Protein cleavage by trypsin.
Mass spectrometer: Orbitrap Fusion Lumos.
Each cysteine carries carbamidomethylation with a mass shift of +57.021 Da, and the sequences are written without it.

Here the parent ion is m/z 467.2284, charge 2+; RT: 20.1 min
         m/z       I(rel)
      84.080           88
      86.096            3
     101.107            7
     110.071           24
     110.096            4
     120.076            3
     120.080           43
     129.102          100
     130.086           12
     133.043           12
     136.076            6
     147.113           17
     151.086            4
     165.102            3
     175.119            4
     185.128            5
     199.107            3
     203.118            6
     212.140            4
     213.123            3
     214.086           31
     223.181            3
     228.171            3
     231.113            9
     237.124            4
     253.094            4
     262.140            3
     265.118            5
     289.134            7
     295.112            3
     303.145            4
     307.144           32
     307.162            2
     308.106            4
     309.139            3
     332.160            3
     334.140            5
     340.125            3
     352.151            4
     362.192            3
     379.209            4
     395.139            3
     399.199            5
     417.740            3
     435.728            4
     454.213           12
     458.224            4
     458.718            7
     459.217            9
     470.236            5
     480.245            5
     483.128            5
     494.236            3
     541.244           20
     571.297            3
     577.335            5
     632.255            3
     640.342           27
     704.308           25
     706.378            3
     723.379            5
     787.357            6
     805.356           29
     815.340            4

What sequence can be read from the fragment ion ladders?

The neutral mass calculated from the precursor m/z 467.2284 and charge 2+ is 932.442 Da.

y ladder from the C-terminus, baseline water + proton = 19.018:
y1 147.113: +128.095 = K
y2 307.144: +160.031 = C(+57.02)
y3 454.213: +147.069 = F
y4 541.244: +87.031 = S
y5 704.308: +163.064 = Y
y6 805.356: +101.048 = T
From the last y ion up to MH+: 128.09 = K

The matched peptide is KTYSFCK, calculated mass 932.443 Da.

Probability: 0.99
Labelled peaks: 129.102 -> y1-H2O | 84.080 -> K-NH3 immonium | 120.080 -> F immonium | 307.144 -> y2 | 805.356 -> y6 | 704.308 -> y5 | 541.244 -> y4 | 147.113 -> y1 | 133.043 -> C(cam) immonium | 130.086 -> y1-NH3 | 454.213 -> y3 | 101.107 -> a1 | 458.718 -> prec-NH3^2+ | 289.134 -> y2-H2O | 136.076 -> Y immonium | 480.245 -> b4 | 334.140 -> internal-TYS-H2O | 352.151 -> internal-TYS | 212.140 -> b2-H2O | 458.224 -> prec-H2O^2+ | 213.123 -> b2-NH3 | 395.139 -> internal-SFC